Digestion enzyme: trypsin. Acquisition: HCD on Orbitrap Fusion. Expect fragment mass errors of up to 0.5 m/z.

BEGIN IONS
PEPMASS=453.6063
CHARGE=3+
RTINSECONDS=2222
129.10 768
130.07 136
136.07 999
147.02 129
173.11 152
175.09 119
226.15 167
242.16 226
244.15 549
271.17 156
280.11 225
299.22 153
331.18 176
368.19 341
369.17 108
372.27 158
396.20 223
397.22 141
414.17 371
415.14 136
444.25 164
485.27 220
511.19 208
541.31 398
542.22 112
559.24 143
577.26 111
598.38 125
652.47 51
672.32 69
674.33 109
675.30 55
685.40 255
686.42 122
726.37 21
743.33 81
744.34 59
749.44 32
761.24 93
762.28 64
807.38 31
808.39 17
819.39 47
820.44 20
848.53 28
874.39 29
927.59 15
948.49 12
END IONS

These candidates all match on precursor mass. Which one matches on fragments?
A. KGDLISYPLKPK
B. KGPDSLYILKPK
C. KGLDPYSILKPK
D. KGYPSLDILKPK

The answer is KGLDPYSILKPK, option C.

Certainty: near certain, 98%
Explained peaks: 147.02 [y1]; 244.15 [y2]; 485.27 [y4]; 598.38 [y5]; 685.40 [y6]; 848.53 [y7]; 299.22 [b3]; 414.17 [b4]; 511.19 [b5]; 674.33 [b6]; 761.24 [b7]; 874.39 [b8]; 129.10 [y1-H2O]; 226.15 [y2-H2O]; 396.20 [b4-H2O]; 743.33 [b7-H2O]; 271.17 [a3]; 372.27 [y3 or b7-H2O++]; 136.07 [Imm-Y]; 415.14 [b4 M+1]; 675.30 [b6 M+1]; 686.42 [y6 M+1]